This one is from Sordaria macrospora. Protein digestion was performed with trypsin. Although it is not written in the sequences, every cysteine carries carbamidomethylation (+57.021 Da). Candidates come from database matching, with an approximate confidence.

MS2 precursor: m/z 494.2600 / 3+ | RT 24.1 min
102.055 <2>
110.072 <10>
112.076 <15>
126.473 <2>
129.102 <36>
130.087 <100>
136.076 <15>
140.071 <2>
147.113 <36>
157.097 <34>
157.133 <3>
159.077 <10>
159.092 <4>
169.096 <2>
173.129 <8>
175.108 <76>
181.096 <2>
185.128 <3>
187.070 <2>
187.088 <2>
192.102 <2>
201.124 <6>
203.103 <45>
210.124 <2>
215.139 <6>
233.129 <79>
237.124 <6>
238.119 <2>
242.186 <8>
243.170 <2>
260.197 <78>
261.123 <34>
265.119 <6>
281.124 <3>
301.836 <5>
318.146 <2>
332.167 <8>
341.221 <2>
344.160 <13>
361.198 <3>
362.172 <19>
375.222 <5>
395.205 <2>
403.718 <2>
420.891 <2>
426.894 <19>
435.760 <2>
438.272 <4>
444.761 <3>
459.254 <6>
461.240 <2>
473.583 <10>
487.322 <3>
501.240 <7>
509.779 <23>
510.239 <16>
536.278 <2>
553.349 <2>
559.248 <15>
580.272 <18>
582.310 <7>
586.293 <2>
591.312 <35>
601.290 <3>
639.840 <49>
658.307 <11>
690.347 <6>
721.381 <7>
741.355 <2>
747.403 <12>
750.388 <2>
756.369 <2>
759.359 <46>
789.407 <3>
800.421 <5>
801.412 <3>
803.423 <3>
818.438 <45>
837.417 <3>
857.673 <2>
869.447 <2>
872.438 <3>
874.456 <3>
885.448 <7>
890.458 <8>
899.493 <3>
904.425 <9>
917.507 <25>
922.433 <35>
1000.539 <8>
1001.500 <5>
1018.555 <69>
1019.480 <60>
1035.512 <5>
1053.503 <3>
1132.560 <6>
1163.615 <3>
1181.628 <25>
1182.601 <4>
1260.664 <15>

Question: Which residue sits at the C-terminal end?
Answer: K = lysine.

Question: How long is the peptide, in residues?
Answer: 13 residues long.

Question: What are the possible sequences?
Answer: TTPYTVATRDDLK - confident, 99%

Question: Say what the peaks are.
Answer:
y1: 147.113
y2: 260.197
y3: 375.222
y6: 747.403
y7: 818.438
y8: 917.507
y8²⁺: 459.254
y9: 1018.555
y9²⁺: 509.779
y10: 1181.628
y10²⁺: 591.312
y11²⁺: 639.840
y11³⁺: 426.894
b2: 203.103
y1-H2O: 129.102
y1-NH3: 130.087
y2-H2O: 242.186
y2-NH3: 243.170
y7-H2O: 800.421
y7-NH3: 801.412
y8-H2O: 899.493
y9-H2O: 1000.539
y10-H2O: 1163.615
y10-H2O²⁺: 582.310
y11-H2O: 1260.664
a2: 175.108
int TV-CO: 173.129
int TV: 201.124
int PY-CO: 233.129
int YT-CO: 237.124
int PY: 261.123
int YT: 265.119
int TPY-H2O: 344.160
int TPY: 362.172
int PYTV: 461.240
imm Y: 136.076